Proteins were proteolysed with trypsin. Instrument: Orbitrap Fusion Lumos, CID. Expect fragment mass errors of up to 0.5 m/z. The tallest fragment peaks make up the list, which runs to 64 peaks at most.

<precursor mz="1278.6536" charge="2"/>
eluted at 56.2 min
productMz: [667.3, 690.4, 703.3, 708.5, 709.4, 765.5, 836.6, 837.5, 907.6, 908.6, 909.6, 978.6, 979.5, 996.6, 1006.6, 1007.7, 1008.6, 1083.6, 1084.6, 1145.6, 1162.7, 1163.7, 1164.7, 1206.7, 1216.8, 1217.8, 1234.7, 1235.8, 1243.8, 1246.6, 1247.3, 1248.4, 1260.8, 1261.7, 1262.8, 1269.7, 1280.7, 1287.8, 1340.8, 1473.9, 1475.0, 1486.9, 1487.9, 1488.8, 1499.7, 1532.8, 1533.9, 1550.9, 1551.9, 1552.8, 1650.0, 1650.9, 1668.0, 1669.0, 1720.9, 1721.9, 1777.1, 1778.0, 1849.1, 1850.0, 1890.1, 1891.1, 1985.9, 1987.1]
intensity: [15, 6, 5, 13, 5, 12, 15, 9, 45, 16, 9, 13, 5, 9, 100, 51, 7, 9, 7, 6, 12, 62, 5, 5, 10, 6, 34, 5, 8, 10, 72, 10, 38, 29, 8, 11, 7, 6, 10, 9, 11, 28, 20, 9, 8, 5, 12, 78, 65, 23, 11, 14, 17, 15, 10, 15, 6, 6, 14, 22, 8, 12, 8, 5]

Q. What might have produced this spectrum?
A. IVSSIAHGAAVPLAWSSEINTAM(ox)SK (0.90)

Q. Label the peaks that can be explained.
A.
y6: 667.3
b7-H2O: 690.4
b7: 708.5
b7 13C: 709.4
b8: 765.5
b9: 836.6
b9 13C: 837.5
b10: 907.6
b10 13C: 908.6
a11: 978.6
y9: 996.6
b11: 1006.6
b11 13C: 1007.7
y10: 1083.6
y10 13C: 1084.6
y23-H2O^2: 1163.7
b13: 1216.8
b13 13C: 1217.8
y11: 1269.7
b14: 1287.8
y12: 1340.8
b15: 1473.9
y14-H2O: 1532.8
y14-NH3: 1533.9
y14: 1550.9
y14 13C: 1551.9
y15: 1650.0
y16: 1720.9
b18: 1777.1
b18 13C: 1778.0
y18: 1849.1
b19: 1890.1
y19: 1985.9

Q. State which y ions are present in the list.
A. y6, y9, y10, y11, y12, y14, y15, y16, y18 and y19.

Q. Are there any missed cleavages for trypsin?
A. The peptide contains none.

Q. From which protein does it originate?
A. Probable sugar-binding periplasmic protein (H641_05700, U1EXT0), residues 388 to 412.